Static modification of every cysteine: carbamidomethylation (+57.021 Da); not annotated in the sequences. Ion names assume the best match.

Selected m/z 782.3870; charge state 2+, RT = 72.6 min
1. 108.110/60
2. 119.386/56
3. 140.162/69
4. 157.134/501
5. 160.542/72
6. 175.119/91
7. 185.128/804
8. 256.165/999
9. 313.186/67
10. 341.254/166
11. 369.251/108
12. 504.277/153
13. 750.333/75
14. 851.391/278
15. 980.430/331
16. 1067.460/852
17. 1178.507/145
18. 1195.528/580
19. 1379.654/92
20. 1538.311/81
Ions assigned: 175.119 [y(1)] | 504.277 [y(4)] | 750.333 [y(6)] | 851.391 [y(7)] | 980.430 [y(8)] | 1067.460 [y(9)] | 1195.528 [y(10)] | 1379.654 [y(12)] | 185.128 [b(2)] | 256.165 [b(3)] | 369.251 [b(4)] | 1178.507 [y(10)-NH3] | 157.134 [a(2)] | 341.254 [a(4)] | 313.186 [AIQ internal]
Sequence: ALAIQSETMDSIER
Estimated confidence: 99%
Lower-ranked matches: none in contention
PTMs: none | Chemical formula: C64H110N18O25S | Precursor mass error: -1.0 ppm | Bonds covered: 9 of 13 | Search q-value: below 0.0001 | Source protein: Glutamyl-tRNA reductase (hemA, P16618) | Protein positions: 352-365 | Species: Bacillus subtilis | Neutral mass: 1562.759 Da

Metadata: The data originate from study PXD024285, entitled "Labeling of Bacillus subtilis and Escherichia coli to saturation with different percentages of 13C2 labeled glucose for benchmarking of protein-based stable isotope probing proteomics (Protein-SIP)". The study covers Escherichia coli and Bacillus subtilis subsp. subtilis 6051-HGW. Conditions of this sample: strain: ATCC 6051; material: cells; medium: Bacillus minimal medium with glucose; treatment: glucose-2-13C labeling; dose: 0% 13C2 glucose (natural abundance). The peptides result from digestion with trypsin. Precursors were fragmented using HCD; instrument: Q Exactive Plus.